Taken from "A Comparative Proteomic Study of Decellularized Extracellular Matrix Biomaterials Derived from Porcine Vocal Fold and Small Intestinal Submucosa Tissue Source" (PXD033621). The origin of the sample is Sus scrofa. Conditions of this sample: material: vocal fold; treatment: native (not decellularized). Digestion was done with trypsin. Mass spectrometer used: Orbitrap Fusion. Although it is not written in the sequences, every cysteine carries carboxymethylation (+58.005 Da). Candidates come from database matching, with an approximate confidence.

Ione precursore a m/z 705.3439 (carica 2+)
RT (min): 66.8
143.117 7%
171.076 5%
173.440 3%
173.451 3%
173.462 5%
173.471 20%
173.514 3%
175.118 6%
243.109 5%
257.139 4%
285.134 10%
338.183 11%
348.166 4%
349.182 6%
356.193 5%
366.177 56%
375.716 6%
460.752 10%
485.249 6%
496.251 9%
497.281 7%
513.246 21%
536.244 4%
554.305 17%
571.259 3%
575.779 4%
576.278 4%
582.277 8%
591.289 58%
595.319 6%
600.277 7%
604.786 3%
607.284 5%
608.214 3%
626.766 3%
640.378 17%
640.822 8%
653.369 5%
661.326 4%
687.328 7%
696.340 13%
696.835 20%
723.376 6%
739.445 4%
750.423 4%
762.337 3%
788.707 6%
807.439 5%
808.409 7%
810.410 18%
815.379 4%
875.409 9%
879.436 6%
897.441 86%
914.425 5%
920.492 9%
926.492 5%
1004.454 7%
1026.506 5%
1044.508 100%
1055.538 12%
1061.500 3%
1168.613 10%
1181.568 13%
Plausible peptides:
1) [Acetyl]-SVHFSSQVFSSR [secure]
Modified residues: acetylation on the N-terminus
Monoisotopic mass: 1408.6735 Da
Matched intensity: 65%
Bond coverage: 10 of 11
Neutral mass: 1408.673 Da
Order not shown by the fragments: none
Peak labels: 175.118 [y1], 257.139 [int HF-CO], 285.134 [int HF], 338.183 [a3], 348.166 [b3-H2O], 349.182 [y3], 366.177 [b3], 485.249 [a4], 496.251 [y4], 513.246 [b4], 591.289 [y10²⁺], 595.319 [y5], 600.277 [b5], 640.822 [y11²⁺], 696.340 [precursor-H2O²⁺], 696.835 [precursor-NH3²⁺], 723.376 [y6], 810.410 [y7], 879.436 [y8-H2O], 897.441 [y8], 1026.506 [y9-H2O], 1044.508 [y9], 1061.500 [b9], 1181.568 [y10]